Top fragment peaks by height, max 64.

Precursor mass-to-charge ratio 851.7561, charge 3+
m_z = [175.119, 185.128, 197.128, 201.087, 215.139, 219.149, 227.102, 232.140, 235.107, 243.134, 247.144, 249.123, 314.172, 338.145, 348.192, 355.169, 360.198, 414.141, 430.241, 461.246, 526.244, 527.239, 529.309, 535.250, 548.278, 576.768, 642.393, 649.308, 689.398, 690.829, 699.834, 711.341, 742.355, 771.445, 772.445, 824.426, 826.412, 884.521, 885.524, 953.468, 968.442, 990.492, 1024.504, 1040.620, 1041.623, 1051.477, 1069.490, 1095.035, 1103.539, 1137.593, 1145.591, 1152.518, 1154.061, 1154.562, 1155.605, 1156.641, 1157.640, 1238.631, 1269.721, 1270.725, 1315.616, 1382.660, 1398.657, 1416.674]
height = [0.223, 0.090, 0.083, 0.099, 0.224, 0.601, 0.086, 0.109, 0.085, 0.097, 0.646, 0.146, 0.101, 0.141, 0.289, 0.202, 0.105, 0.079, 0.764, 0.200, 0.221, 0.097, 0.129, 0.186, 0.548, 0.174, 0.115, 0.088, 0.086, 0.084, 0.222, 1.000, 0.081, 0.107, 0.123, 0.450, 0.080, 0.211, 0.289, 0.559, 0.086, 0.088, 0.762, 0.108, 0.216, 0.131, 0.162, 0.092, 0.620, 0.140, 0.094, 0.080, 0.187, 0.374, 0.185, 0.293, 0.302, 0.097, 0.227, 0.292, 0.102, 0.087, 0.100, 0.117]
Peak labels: [(175.119, "y1 +R"), (232.140, "y2 +G"), (360.198, "y3 +Q"), (461.246, "y4 +T"), (548.278, "y5 +S"), (711.341, "y6 +Y"), (824.426, "y7 +I"), (953.468, "y8 +E"), (1024.504, "y9 +A"), (1137.593, "y10 +I"), (1238.631, "y11 +T"), (990.492, "y18^2"), (1103.539, "y20^2 +PE"), (1154.061, "y21^2 +T"), (247.144, "b2 +VF"), (348.192, "b3 +T"), (1315.616, "b12"), (1416.674, "b13 +T"), (1095.035, "y20-NH3^2"), (649.308, "b12-H2O^2"), (1398.657, "b13-H2O"), (699.834, "b13-H2O^2"), (219.149, "a2"), (185.128, "IA internal"), (197.128, "TI-H2O internal"), (201.087, "AE internal"), (215.139, "TI internal"), (227.102, "PE internal"), (243.134, "EI internal"), (249.123, "FT internal"), (314.172, "IAE internal"), (1154.562, "y21^2 iso1")]
Sequence: VFTPEQAERDAATIAEIYSTQGR, probability 99%
Mods: none
Chemical formula: C110H173N31O39
Error: -1.7 ppm
Explained intensity: 61%
Backbone bonds with an ion: 14 of 22
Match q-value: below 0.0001

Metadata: The study's record names Alteromonas macleodii and Ruegeria pomeroyi DSS-3. Sample details: strain: DSS-3; material: cells; medium: glucose + acetate. The digestion used trypsin. Measured on Orbitrap Fusion.